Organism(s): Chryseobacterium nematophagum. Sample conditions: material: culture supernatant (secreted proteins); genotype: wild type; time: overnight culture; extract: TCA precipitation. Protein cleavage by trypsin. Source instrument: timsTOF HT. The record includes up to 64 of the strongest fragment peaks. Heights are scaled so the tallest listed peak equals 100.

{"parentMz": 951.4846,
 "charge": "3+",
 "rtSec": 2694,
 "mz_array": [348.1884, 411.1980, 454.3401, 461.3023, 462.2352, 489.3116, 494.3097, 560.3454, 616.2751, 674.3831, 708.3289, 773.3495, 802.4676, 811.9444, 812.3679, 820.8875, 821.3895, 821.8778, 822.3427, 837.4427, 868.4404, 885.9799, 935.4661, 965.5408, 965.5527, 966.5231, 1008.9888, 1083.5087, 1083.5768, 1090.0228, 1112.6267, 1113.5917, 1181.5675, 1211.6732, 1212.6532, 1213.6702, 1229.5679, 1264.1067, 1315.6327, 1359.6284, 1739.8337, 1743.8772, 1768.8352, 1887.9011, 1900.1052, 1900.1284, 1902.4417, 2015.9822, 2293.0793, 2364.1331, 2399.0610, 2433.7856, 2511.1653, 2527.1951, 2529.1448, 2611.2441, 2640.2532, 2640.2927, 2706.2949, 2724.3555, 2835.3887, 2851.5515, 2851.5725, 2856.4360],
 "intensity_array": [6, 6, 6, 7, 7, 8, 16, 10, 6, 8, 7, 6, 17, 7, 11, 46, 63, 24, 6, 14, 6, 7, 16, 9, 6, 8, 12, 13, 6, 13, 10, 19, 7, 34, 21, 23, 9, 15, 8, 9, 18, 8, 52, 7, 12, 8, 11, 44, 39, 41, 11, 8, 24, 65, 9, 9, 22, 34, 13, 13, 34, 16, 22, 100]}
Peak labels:
y4 494.31
y10 1083.51
y13^2+ +GQF 708.33
y15^2+ +PQ 820.89
y16 +V 1739.83
y22 2511.17
b4 454.34
b7 +YAN 802.47
b8 +Y 965.54
b9 +F 1112.63
b10 +V 1211.67
y15-17^2+ 812.37
y24-17 2706.29
y15^2+ 13C 821.39
Potential peptides:
1. KLVIYANYFVPQGQFTDDSGNPHIK at M+1 - outside chance, 30%
2. KLVIYAN(+0.98)YFVPQGQFTDDSGNPHIK - outside chance, 25%
3. KLVIYANYFVPQ(+0.98)GQFTDDSGNPHIK - outside chance, 10%
Observed mass: 2851.432 Da (M+1 peak)